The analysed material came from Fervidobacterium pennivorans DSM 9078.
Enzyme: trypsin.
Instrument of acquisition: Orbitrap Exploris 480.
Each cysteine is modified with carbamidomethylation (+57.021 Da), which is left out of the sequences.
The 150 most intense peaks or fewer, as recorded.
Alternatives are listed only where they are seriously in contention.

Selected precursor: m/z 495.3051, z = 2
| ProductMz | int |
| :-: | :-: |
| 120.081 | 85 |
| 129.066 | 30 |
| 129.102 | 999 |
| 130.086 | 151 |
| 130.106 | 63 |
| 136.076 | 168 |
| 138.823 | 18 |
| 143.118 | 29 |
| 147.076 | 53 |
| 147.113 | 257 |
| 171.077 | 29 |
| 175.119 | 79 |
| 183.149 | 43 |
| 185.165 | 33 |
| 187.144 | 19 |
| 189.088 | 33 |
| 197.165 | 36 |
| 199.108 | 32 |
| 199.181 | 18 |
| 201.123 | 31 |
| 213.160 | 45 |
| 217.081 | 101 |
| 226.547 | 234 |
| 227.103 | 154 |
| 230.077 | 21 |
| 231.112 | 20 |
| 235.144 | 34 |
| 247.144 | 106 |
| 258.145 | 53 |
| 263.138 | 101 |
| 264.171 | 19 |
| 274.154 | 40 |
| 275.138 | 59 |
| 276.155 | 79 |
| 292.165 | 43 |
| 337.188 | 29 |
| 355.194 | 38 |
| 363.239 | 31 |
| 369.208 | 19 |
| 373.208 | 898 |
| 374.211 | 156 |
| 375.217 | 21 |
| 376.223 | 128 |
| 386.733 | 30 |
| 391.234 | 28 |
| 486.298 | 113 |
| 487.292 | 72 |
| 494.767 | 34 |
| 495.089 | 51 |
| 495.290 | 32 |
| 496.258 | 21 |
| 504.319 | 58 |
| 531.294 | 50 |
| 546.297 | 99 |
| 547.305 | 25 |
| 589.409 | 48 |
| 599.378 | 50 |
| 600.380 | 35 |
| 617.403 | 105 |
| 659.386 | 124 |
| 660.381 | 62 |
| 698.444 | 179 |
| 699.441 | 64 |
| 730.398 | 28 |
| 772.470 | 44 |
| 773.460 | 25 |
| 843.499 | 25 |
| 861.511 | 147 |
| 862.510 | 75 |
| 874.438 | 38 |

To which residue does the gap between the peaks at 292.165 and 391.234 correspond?
They sit 99.069 apart, and that matches valine (V) (residue mass 99.068).

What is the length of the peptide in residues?
It contains 8 residues.

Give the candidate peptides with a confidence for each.
KYVIIPEK
How sure: high
Alternatives: none

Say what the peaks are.
129.102 y1-H2O, 130.086 y1-NH3, 130.106 y1-H2O+i, 136.076 imm. Y, 147.113 y1, 185.165 int(VI-CO), 199.108 int(PE-CO), 213.160 int(VI), 227.103 int(PE), 235.144 int(YV-CO), 258.145 y2-H2O, 263.138 int(YV), 264.171 a2, 274.154 b2-H2O, 275.138 b2-NH3, 276.155 y2, 292.165 b2, 355.194 y3-H2O, 363.239 a3, 373.208 y3, 374.211 y3+i, 375.217 y3+2i, 376.223 int(YVI), 391.234 b3, 486.298 y4, 487.292 b4-NH3, 504.319 b4, 589.409 a5, 599.378 y5, 600.380 y5+i, 617.403 b5, 698.444 y6, 699.441 y6+i, 843.499 b7, 861.511 y7, 862.510 y7+i

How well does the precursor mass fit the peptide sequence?
The computed m/z is 495.3051; the error is therefore -0.1 ppm.

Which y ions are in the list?
y1, y2, y3, y4, y5, y6 and y7.